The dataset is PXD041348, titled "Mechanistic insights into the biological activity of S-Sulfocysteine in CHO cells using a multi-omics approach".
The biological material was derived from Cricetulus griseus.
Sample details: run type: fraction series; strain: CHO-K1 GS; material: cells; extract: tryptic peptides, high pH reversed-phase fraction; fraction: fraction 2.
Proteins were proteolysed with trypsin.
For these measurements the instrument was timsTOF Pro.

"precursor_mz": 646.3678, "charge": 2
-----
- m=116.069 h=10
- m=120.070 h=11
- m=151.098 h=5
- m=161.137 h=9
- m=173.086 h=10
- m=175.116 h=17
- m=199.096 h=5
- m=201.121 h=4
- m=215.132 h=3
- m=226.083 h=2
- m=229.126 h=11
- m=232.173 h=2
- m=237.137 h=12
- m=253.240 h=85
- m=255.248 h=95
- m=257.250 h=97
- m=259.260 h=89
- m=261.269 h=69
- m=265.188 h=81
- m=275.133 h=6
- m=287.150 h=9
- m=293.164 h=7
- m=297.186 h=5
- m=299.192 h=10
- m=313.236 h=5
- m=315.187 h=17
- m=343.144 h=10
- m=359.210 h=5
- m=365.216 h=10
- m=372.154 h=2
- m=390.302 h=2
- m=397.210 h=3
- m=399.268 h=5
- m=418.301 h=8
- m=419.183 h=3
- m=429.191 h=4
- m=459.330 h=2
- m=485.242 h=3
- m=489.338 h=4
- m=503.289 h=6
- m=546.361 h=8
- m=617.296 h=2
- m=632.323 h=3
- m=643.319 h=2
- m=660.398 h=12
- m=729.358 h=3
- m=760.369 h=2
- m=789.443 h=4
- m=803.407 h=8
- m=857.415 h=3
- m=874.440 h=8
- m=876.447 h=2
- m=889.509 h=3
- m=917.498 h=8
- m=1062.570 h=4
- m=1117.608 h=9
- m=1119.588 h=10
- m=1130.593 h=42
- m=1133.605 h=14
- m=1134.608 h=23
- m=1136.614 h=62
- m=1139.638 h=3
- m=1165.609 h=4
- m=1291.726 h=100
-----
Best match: (tmtpro)-LAGNEQVTR, 90%
PTMs: a TMTpro tag on the N-terminus
Molecular formula: C48[13C]7H95N15[15N]2O18
Calculated mass: 1290.7217 Da
Error: -0.5 ppm
Intensity explained: 19%
Bonds covered: 7 of 8
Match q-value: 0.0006
Neutral mass: 1290.721 Da
Stretches of unproven order: V7-T8
Labelled peaks:
-----
- m=116.069 h=10 <unknown>
- m=120.070 h=11 <unknown>
- m=151.098 h=5 <unknown>
- m=161.137 h=9 <unknown>
- m=173.086 h=10 <unknown>
- m=175.116 h=17 <y1+>
- m=199.096 h=5 <unknown>
- m=201.121 h=4 <unknown>
- m=215.132 h=3 <unknown>
- m=226.083 h=2 <unknown>
- m=229.126 h=11 <unknown>
- m=232.173 h=2 <unknown>
- m=237.137 h=12 <unknown>
- m=253.240 h=85 <unknown>
- m=255.248 h=95 <unknown>
- m=257.250 h=97 <unknown>
- m=259.260 h=89 <unknown>
- m=261.269 h=69 <unknown>
- m=265.188 h=81 <unknown>
- m=275.133 h=6 <unknown>
- m=287.150 h=9 <unknown>
- m=293.164 h=7 <unknown>
- m=297.186 h=5 <unknown>
- m=299.192 h=10 <unknown>
- m=313.236 h=5 <unknown>
- m=315.187 h=17 <unknown>
- m=343.144 h=10 <unknown>
- m=359.210 h=5 <unknown>
- m=365.216 h=10 <unknown>
- m=372.154 h=2 <unknown>
- m=390.302 h=2 <a1+>
- m=397.210 h=3 <unknown>
- m=399.268 h=5 <unknown>
- m=418.301 h=8 <b1+>
- m=419.183 h=3 <unknown>
- m=429.191 h=4 <unknown>
- m=459.330 h=2 <unknown>
- m=485.242 h=3 <unknown>
- m=489.338 h=4 <b2+>
- m=503.289 h=6 <y4+>
- m=546.361 h=8 <b3+>
- m=617.296 h=2 <unknown>
- m=632.323 h=3 <unknown>
- m=643.319 h=2 <unknown>
- m=660.398 h=12 <b4+>
- m=729.358 h=3 <y6-NH3+>
- m=760.369 h=2 <unknown>
- m=789.443 h=4 <b5+>
- m=803.407 h=8 <y7+>
- m=857.415 h=3 <y8-NH3+>
- m=874.440 h=8 <y8+>
- m=876.447 h=2 <unknown>
- m=889.509 h=3 <a6+>
- m=917.498 h=8 <b6+>
- m=1062.570 h=4 <unknown>
- m=1117.608 h=9 <b8+>
- m=1119.588 h=10 <unknown>
- m=1130.593 h=42 <unknown>
- m=1133.605 h=14 <unknown>
- m=1134.608 h=23 <unknown>
- m=1136.614 h=62 <unknown>
- m=1139.638 h=3 <unknown>
- m=1165.609 h=4 <unknown>
- m=1291.726 h=100 <precursor+>
-----